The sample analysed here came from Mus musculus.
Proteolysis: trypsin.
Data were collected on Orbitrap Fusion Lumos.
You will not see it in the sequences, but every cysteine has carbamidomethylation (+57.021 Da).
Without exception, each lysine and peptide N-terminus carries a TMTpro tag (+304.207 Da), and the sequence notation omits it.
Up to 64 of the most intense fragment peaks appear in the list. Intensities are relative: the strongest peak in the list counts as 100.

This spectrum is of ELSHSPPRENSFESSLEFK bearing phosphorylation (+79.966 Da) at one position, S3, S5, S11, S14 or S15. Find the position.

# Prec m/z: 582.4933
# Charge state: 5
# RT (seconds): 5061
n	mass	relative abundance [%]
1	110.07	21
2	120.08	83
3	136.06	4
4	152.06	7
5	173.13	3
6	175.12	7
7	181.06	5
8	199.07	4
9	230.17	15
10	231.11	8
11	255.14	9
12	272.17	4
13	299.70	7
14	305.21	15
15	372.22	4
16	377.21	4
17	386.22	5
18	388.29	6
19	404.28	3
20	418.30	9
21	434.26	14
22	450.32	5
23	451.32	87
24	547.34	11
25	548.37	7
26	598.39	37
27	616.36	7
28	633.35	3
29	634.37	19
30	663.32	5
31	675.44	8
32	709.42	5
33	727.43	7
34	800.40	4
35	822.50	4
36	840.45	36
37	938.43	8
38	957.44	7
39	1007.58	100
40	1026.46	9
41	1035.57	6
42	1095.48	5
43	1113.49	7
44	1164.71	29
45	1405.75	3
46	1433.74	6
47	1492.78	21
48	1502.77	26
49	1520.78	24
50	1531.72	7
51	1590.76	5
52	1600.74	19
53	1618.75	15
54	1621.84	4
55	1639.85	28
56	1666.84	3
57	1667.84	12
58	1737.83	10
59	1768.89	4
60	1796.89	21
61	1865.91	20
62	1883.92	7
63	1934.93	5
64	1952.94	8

When tested against b4++ at 386.22 and b3+ at 634.37, the placement at S5 holds and the placement at S3 does not. S5 accounts for b5+ at 938.43 and b10+ at 1531.72, which S11 cannot do. A modification at S5 accounts for b5+ at 938.43, b10+ at 1531.72 and b11+ at 1618.75, whereas one at S14 does not. ELSHS(+79.97)PPRENSFESSLEFK, with S5 as the site.

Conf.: probable, 95%
Annotation: 110.07: imm(H), 120.08: imm(F), 299.70: y2++, 305.21: whole tag, 377.21: b4-H2O++, 386.22: b4++, 434.26: b1+, 451.32: y1+, 547.34: b2+, 598.39: y2+, 616.36: b3-H2O+, 634.37: b3+, 709.42: y3-H2O+, 727.43: y3+, 822.50: y4-H2O+, 840.45: b5-H3PO4+, 938.43: b5+, 1026.46: b15-NH3++, 1433.74: b10-H3PO4+, 1520.78: b11-H3PO4+, 1531.72: b10+, 1590.76: a11+, 1600.74: b11-H2O+, 1618.75: b11+, 1667.84: b12-H3PO4+, 1796.89: b13-H3PO4+, 1883.92: b14-H3PO4+